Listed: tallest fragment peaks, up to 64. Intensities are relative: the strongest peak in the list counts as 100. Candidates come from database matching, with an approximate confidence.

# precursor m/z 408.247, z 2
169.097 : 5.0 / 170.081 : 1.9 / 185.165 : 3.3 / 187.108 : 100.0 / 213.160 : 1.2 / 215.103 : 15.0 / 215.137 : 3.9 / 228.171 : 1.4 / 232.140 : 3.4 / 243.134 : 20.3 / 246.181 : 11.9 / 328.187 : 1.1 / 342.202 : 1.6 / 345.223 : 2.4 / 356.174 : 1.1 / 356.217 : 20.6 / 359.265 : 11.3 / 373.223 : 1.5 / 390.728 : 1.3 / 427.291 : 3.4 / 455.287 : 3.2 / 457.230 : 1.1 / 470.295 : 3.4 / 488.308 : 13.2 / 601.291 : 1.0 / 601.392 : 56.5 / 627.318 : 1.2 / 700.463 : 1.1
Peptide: DVLELVK
Chance of being right: 99%
Modifications: none
Chemical formula: C37H66N8O12
Bond coverage: 5 of 6
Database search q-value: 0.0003
Source protein: GDP-mannose:di-myo-inositol-1,3'-phosphate beta-1,2-mannosyltransferase (mds, O67214)
Annotation:
169.097 : 5.0 "?" / 170.081 : 1.9 "?" / 185.165 : 3.3 "internal VL-CO" / 187.108 : 100.0 "a2" / 213.160 : 1.2 "internal VL" / 215.103 : 15.0 "b2" / 215.137 : 3.9 "internal LE-CO" / 228.171 : 1.4 "y2-H2O" / 232.140 : 3.4 "?" / 243.134 : 20.3 "internal LE" / 246.181 : 11.9 "y2" / 328.187 : 1.1 "b3" / 342.202 : 1.6 "internal VLE" / 345.223 : 2.4 "?" / 356.174 : 1.1 "?" / 356.217 : 20.6 "internal LEL" / 359.265 : 11.3 "y3" / 373.223 : 1.5 "?" / 390.728 : 1.3 "?" / 427.291 : 3.4 "?" / 455.287 : 3.2 "internal VLEL" / 457.230 : 1.1 "b4" / 470.295 : 3.4 "y4-H2O" / 488.308 : 13.2 "y4" / 601.291 : 1.0 "?" / 601.392 : 56.5 "y5" / 627.318 : 1.2 "?" / 700.463 : 1.1 "y6"

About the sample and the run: Organism(s): Aquifex aeolicus. Experimental condition: strain: VF5; material: cells; medium: SME mineral medium with H2/CO2 and thiosulfate; time: late exponential phase; extract: soluble fraction. Proteolysis was carried out with trypsin. Fragmentation was carried out by HCD, with Q Exactive as the instrument.